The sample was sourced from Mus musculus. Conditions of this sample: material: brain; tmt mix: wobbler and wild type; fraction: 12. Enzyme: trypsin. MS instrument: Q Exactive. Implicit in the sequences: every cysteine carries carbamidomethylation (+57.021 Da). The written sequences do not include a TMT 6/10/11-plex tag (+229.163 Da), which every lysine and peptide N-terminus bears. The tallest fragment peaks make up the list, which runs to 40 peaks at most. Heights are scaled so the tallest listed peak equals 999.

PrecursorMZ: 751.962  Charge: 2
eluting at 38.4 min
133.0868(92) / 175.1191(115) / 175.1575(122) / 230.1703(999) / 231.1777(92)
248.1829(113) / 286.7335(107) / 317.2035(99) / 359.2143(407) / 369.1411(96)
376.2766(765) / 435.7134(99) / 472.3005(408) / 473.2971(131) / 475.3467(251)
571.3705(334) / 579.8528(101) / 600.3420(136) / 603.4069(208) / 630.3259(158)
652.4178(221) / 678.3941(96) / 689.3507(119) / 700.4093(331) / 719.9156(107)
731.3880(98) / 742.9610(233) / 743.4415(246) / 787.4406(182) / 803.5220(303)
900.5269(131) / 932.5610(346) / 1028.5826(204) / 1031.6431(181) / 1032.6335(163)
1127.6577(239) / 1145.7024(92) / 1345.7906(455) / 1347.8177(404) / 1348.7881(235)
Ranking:
- ELVESLQVK: confident, 99%
Modifications: only the fixed ones
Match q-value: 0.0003
Fragment annotation: 230.17 (intact tag); 359.21 (b1); 376.28 (y1); 472.30 (b2); 475.35 (y2); 571.37 (b3); 603.41 (y3); 700.41 (b4); 742.96 (prec-H2O^2); 743.44 (prec-NH3^2); 787.44 (b5); 803.52 (y5); 900.53 (b6); 932.56 (y6); 1028.58 (b7); 1031.64 (y7); 1127.66 (b8)